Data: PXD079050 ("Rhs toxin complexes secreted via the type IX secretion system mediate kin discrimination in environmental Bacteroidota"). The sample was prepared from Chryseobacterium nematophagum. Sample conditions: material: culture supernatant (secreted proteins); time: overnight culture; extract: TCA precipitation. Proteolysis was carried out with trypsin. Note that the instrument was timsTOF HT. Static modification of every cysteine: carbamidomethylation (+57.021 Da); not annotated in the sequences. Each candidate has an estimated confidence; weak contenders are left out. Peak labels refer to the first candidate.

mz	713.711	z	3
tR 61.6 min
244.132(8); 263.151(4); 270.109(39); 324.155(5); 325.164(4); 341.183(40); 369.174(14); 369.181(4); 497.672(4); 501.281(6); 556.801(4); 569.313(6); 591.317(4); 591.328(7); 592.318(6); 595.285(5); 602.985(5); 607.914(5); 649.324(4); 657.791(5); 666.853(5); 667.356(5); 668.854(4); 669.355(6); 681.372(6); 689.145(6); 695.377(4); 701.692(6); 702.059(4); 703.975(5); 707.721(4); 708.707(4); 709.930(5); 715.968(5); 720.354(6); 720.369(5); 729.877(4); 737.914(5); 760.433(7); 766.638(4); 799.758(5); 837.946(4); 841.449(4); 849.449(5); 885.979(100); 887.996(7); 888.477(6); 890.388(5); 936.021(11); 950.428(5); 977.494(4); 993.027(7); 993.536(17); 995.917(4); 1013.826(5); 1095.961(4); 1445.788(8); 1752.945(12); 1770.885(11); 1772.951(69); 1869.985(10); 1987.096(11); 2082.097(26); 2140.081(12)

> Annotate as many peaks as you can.
b3 270.109; a4 341.183; b4 369.174; y5 591.317; y11(2+) 666.853; y11(2+)+i 667.356; y6 720.354; y15(2+) 885.979; y8 977.494; y17(2+) 993.027; y12 1445.788; y15-18 1752.945; y18 2082.097

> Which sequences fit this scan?
GPDVPDILEILEKEESISR (confidence 0.99)

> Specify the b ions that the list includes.
b3 and b4.

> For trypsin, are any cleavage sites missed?
It contains 1, located after K13.